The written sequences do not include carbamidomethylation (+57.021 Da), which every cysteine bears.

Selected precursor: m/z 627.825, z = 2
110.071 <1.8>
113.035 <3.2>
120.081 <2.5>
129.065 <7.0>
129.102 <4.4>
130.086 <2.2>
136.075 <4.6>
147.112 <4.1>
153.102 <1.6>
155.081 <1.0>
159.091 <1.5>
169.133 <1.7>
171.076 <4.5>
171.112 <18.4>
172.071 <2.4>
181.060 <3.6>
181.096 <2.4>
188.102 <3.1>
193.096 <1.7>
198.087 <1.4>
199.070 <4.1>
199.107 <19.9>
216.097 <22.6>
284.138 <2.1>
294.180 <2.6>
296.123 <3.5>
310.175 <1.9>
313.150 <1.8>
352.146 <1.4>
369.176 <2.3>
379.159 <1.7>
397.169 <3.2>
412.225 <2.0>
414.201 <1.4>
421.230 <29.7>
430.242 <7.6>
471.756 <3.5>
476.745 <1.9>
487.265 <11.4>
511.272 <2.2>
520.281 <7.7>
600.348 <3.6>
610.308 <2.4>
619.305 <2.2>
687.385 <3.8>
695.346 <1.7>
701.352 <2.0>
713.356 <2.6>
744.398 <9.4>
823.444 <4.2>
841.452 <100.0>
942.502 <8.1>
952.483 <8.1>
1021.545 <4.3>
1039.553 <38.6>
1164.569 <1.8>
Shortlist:
- TNPTPGSLGPWK, 99%
Modifications: none | Molecular formula: C57H87N15O17 | Monoisotopic mass: 1253.6404 Da | Protein: Beta-crystallin A3 (CRYBA1, P05813) | Species: Homo sapiens | Stretches of unproven order: T1-N2, P10-W11
Identified fragments:
- y1, 147.112
- y3, 430.242
- y4, 487.265
- y5, 600.348
- y6, 687.385
- y7, 744.398
- y8, 841.452
- y8^2, 421.230
- y9, 942.502
- y9^2, 471.756
- y10, 1039.553
- y10^2, 520.281
- b2, 216.097
- b3, 313.150
- b4, 414.201
- y1-H2O, 129.102
- y1-NH3, 130.086
- y8-H2O, 823.444
- y8-H2O^2, 412.225
- y10-H2O, 1021.545
- y10-H2O^2, 511.272
- b2-H2O, 198.087
- b2-NH3, 199.070
- b3-NH3, 296.123
- b4-NH3, 397.169
- a2, 188.102
- parent-NH3^2, 619.305
- int PG, 155.081
- int LG, 171.112
- int PT-H2O, 181.096
- int PT, 199.107
- int PW, 284.138
- immonium W, 159.091

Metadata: Sample from Homo sapiens. The spectra were recorded with HCD fragmentation.